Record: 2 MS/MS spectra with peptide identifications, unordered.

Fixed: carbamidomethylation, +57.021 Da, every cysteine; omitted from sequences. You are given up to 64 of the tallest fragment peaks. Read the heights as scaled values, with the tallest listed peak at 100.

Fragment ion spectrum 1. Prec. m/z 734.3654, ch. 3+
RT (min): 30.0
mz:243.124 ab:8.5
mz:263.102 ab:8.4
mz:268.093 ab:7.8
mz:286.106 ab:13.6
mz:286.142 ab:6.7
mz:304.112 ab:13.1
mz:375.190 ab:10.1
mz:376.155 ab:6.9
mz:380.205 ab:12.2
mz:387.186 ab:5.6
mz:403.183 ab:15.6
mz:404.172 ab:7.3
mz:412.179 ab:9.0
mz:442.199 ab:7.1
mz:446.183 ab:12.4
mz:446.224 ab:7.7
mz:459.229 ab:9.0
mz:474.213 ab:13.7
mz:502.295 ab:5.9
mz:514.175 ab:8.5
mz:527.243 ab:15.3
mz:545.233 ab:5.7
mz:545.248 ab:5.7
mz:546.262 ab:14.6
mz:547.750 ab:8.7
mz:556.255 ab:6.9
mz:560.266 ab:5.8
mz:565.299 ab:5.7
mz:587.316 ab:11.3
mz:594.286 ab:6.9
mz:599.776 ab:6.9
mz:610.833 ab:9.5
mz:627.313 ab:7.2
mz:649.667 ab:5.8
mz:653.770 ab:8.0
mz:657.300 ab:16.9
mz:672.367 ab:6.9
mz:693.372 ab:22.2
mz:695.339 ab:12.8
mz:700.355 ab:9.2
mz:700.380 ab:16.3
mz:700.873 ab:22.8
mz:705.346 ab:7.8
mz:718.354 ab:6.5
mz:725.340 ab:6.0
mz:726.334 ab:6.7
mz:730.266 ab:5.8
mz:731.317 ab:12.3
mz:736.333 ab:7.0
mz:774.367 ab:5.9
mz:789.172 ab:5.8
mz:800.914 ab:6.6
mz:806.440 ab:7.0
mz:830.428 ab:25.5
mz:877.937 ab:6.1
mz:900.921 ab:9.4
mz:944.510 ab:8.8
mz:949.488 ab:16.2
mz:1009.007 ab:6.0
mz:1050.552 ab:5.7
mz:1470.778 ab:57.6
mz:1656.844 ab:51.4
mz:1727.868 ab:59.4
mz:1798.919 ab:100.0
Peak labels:
y4	565.299
y6	693.372
y7	806.440
y13^2+	700.380
y14	1470.778
y16	1656.844
y17	1727.868
y18	1798.919
y19^2+	949.488
b3	304.112
b4	403.183
b5	474.213
b6	545.248
b8	731.317
b3-H2O	286.106
b6-H2O	527.243
b17-H2O^2+	774.367
a5	446.224
TDVA internal	387.186
Assignment: STDVAAGEAGGITQHIGAYQVR (confidence 90%)
Calculated monoisotopic mass: 2200.0873 Da
Precursor error: -5.8 ppm
Taxon: Caulobacter vibrioides

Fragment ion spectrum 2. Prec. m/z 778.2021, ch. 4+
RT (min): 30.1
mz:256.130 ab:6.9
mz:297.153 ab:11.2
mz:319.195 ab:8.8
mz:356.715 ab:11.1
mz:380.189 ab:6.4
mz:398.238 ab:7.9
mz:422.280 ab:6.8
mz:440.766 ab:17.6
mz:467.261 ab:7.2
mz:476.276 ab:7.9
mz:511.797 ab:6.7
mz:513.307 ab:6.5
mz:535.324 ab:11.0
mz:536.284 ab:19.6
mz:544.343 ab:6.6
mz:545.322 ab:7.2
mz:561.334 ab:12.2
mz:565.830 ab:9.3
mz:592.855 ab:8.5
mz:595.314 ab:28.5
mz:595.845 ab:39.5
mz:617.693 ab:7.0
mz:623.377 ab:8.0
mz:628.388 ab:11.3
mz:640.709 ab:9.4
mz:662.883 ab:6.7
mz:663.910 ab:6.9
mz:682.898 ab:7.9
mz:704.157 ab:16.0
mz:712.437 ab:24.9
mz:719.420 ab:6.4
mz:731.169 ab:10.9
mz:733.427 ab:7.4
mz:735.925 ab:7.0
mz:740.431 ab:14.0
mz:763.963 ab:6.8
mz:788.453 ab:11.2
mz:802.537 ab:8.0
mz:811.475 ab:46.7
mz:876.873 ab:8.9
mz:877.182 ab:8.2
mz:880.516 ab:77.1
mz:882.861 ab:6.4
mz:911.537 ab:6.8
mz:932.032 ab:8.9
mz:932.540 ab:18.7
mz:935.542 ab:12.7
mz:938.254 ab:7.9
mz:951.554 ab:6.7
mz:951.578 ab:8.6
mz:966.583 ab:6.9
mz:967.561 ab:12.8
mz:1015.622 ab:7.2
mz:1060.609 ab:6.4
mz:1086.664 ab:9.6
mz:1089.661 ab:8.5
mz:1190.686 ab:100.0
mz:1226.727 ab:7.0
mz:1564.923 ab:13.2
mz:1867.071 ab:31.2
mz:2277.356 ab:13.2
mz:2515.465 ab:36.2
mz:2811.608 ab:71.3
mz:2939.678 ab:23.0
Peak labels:
y3	319.195
y5	544.343
y7	712.437
y7^2+	356.715
y9	880.516
y9^2+	440.766
y10	951.554
y10^2+	476.276
y11^2+	511.797
y13	1190.686
y13^2+	595.845
y21	1867.071
y28	2515.465
y31	2811.608
y32	2939.678
b5	467.261
b6	595.314
b15^2+	719.420
y4-H2O	398.238
QPA internal	297.153
PPVVAA internal	535.324
PAQPAA internal	536.284
Assignment: AVQPAQPAAPLAKPPVVAAAAPAAAPAPAKPATK (confidence 90%)
Calculated monoisotopic mass: 3108.7812 Da
Precursor error: -0.6 ppm
Taxon: Caulobacter vibrioides

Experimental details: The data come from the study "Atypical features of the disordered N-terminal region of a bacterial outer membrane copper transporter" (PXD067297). The sample was prepared from Caulobacter vibrioides NA1000. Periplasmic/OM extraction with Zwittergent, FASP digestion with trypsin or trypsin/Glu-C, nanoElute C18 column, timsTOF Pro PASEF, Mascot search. Recorded for this sample: strain: NA1000; medium: PYE. The protease here was trypsin. For these measurements the instrument was timsTOF Pro.